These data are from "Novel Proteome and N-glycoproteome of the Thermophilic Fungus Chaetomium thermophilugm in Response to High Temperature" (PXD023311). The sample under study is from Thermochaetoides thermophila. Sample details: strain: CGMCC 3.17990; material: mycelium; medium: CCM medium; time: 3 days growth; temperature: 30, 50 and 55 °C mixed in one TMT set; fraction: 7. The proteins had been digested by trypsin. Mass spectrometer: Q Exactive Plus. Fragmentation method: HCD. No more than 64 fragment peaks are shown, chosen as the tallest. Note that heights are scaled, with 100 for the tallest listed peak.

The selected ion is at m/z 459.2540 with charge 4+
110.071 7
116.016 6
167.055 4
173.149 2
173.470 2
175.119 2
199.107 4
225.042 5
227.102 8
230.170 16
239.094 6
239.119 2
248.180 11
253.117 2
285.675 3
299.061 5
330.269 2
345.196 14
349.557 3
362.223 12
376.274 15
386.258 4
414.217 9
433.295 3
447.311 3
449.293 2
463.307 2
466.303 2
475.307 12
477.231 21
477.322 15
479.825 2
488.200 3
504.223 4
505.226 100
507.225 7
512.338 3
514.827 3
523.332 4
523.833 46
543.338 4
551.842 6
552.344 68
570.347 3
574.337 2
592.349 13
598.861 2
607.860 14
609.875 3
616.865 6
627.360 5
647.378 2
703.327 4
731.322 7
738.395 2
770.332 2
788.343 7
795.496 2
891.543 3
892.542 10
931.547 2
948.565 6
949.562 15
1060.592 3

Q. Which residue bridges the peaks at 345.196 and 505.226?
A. Delta = 160.030; match: cysteine (C) with carbamidomethylation (residue mass 160.031).

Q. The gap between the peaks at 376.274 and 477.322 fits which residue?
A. Gap of 101.048 observed, consistent with residue mass 101.048 for threonine (T).

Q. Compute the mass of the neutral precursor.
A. Evaluating 4 × (m/z − 1.00728) gives 1832.987 Da.

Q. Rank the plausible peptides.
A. [+229.1629]-DC[+57.0215]PEGPK[+229.1629]DTK[+229.1629], high

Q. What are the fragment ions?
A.
mz,ion
199.11,int(PE-CO)
227.10,int(PE)
230.17,whole tag
345.20,b1
349.56,y5(3+)
376.27,y1
466.30,y4-H2O(2+)
475.31,y4(2+)
477.23,a2
477.32,y2
505.23,b2
512.34,int(GPK[+229.1629])
514.83,y5-H2O(2+)
523.83,y5(2+)
543.34,y6-H2O(2+)
552.34,y6(2+)
570.35,int(PK[+229.1629]D)
574.34,y3-H2O
592.35,y3
607.86,y7-H2O(2+)
616.87,y7(2+)
627.36,int(GPK[+229.1629]D)
703.33,a4
731.32,b4
770.33,b5-H2O
788.34,b5

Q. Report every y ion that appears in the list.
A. y1, y2, y3, y4, y5, y6 and y7.

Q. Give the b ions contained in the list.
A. b1, b2, b4 and b5.

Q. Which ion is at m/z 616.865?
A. Peak m/z 616.865 -> y7(2+): the last 7 residues (EGPKDTK), charge 2+.